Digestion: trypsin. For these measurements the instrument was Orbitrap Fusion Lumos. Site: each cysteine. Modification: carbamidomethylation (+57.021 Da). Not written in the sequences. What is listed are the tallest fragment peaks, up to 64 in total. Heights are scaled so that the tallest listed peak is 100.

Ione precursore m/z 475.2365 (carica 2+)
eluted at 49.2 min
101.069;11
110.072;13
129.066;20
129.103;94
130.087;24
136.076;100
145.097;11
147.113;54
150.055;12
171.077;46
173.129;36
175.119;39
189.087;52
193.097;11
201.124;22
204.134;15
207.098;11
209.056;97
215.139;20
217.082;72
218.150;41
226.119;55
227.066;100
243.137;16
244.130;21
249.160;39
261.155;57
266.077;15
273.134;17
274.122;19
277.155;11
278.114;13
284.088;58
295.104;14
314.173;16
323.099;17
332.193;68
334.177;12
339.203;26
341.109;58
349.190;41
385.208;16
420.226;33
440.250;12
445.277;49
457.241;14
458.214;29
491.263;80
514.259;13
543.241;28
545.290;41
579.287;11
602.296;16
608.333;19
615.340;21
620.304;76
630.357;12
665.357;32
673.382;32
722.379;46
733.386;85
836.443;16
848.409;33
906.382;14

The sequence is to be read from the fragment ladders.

The neutral mass is 948.458 Da for the 2+ precursor at m/z 475.2365.

We read the y series from the C-terminus, starting from water plus a proton (19.018):
y1 147.113: +128.095 = K
y2 218.150: +71.037 = A
y3 349.190: +131.040 = M
y4 420.226: +71.036 = A
y5 491.263: +71.037 = A
y6 620.304: +129.041 = E
y7 733.386: +113.082 = L/I
y8 848.409: +115.023 = D
Delta mass, final y ion to intact peptide (MH+): 101.06 = T

For the matched peptide, TDLEAAMAK, the calculated mass is 948.459 Da. Caveat: nothing in these steps tells L from I.

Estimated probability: 99%
Explained peaks:
mz,ion
147.113,y1
218.150,y2
349.190,y3
420.226,y4
491.263,y5
620.304,y6
733.386,y7
848.409,y8
217.082,b2
129.103,y1-H2O
130.087,y1-NH3
201.124,y2-NH3
602.296,y6-H2O
189.087,a2
274.122,int. AAM
314.173,int. LEA
385.208,int. LEAA